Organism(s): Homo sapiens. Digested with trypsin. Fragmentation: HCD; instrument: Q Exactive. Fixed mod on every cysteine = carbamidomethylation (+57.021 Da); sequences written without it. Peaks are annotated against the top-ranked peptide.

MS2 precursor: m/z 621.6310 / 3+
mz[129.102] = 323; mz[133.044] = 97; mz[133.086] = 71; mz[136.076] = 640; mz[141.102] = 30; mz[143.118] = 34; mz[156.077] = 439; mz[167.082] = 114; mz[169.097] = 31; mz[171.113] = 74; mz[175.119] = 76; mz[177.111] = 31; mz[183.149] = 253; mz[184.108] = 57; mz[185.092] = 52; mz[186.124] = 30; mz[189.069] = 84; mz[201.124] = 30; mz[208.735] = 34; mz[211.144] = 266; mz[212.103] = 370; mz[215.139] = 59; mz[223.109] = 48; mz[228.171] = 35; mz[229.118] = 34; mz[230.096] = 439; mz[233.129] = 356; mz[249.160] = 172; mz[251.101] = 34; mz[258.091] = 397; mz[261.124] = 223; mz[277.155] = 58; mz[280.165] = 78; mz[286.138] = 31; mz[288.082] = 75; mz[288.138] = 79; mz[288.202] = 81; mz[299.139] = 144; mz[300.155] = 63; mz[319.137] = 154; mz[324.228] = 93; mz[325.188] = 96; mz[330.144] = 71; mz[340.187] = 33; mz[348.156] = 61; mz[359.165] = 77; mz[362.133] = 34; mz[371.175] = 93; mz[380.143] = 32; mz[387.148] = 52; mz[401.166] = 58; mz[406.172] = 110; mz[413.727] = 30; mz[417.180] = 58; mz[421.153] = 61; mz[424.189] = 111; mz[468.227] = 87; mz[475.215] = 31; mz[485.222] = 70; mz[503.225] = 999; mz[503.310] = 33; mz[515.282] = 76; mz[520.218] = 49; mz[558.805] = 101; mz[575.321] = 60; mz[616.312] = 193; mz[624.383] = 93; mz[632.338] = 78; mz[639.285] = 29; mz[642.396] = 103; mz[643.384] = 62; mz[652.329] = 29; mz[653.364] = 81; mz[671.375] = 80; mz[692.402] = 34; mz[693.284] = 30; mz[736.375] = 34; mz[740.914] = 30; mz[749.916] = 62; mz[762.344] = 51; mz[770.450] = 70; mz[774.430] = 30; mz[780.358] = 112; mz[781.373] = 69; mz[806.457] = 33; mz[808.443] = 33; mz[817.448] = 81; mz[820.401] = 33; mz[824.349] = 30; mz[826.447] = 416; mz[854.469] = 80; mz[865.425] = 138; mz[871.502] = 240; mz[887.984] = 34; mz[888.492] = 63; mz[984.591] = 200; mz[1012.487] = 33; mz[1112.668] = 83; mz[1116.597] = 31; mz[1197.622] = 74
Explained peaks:
y1 +H 156.08
y2 +Y 319.14
y3 +S 406.17
y4 +P 503.23
y5 +L 616.31
y7 +PL 826.45
y7 2+ 413.73
b2 +MG 189.07
b3 +V 288.14
b4 +E 417.18
b7 +SYL 780.36
y7-H2O 808.44
b7-H2O 762.34
int GVE 286.14
int PLL 324.23
int PSY-H2O 330.14
int PSY 348.16
int ESY-H2O 362.13
int LPC 371.18
int ESY 380.14
int LPCP 468.23
int PLLPSY 671.38
immonium C(cam) 133.04
immonium Y 136.08
Proposed peptide: MGVESYLPCPLLPSYH, 99%
Modifications: only the fixed ones | Formula: C85H127N19O24S2 | Share of listed intensity explained: 37% | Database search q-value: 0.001 | Source protein: Prolyl hydroxylase EGLN2 (EGLN2, Q96KS0) | Residues: 34-49 | Taxon: Homo sapiens | Measured neutral mass: 1861.871 Da